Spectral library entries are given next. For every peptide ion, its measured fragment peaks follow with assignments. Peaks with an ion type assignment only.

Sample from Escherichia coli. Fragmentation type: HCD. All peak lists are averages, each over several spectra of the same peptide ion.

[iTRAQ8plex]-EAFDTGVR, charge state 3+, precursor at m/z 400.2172
102.056 173 Imm-E
158.094 248 y1-NH3
175.120 616 y1
305.212 156 whole tag
314.185 122 y3-NH3
331.211 279 y3
432.260 642 y4
434.256 999 b1
505.294 420 b2
529.279 140 y5-H2O
547.287 450 y5
Estimated probability: 99%

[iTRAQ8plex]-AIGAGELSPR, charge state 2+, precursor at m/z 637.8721
158.093 83 y1-NH3
175.119 266 y1
255.146 391 y2-NH3
272.172 187 y2
305.210 141 whole tag
342.178 91 y3-NH3
348.252 113 a1
359.205 72 y3
376.247 999 b1
461.338 72 a2
472.289 232 y4
489.332 233 b2
546.353 85 b3
658.354 87 y6
729.391 71 y7
786.412 407 y8
803.455 155 b6
899.496 420 y9
Estimated probability: 99%

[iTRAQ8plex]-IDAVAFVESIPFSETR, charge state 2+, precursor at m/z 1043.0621
175.120 646 y1
276.169 420 y2
305.211 479 whole tag
418.297 805 b1
533.325 999 b2
604.363 679 b3
703.435 467 b4
719.339 246 y6-NH3
736.367 527 y6
774.472 356 b5
921.547 202 b6
936.483 248 y8
1065.532 195 y9
1311.678 272 y11
1382.709 499 y12
1481.783 200 y13
1552.818 359 y14
1553.812 448 y14 isotope
1667.852 386 y15
1668.845 450 y15 isotope
Estimated probability: 99%

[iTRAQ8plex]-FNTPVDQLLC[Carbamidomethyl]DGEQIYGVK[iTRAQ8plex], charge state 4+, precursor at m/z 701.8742
101.072 320 Imm-Q
102.056 136 Imm-E
133.044 189 Imm-C(cam)
136.076 853 Imm-Y
169.134 161 int(PV-CO)
187.072 104 int(GE)
197.129 154 int(PV)
244.094 285 int(DQ)
276.066 211 int(C[Carbamidomethyl]D)
305.211 186 whole tag
312.156 269 int(PVD)
333.088 183 int(C[Carbamidomethyl]DG)
440.216 183 int(PVDQ)
451.318 999 y1
462.132 154 int(C[Carbamidomethyl]DGE)
550.386 315 y2
566.324 348 b2
607.408 690 y3
649.362 195 b3-H2O
667.372 667 b3
770.472 562 y4
863.495 236 b5
883.559 105 y5
978.522 216 b6
1106.582 329 b7
1219.665 154 b8
Estimated probability: 99%